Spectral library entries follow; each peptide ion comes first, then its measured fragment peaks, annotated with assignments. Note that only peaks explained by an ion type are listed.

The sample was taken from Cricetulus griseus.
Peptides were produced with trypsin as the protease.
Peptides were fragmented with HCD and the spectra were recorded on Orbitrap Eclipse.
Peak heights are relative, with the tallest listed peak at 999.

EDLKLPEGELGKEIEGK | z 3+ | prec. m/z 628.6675
186.12	206	y2-H2O
204.13	459	y2
245.08	304	b2
380.71	128	y7++
437.26	181	y8++
530.29	207	y10++
547.31	169	y15+++
575.30	151	y5
581.33	203	b5-H2O
599.33	144	b5
622.66	456	parent-H2O+++
623.00	911	parent-NH3+++
643.33	999	y12++
699.88	395	y13++
700.38	401	y13++ isotope
760.42	558	y7
763.93	158	y14++
807.43	303	b7-H2O
873.50	208	y8
1042.53	178	y10-NH3
1059.56	151	y10
P(correct): 0.99

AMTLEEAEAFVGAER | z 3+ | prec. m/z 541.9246
175.09	165	a2
175.12	263	y1
203.08	84	b2
266.15	132	y5++
432.22	999	y4
531.29	484	y5
678.36	249	y6
749.39	169	y7
875.37	87	b8
878.43	97	y8
946.42	86	b9
P(correct): 0.99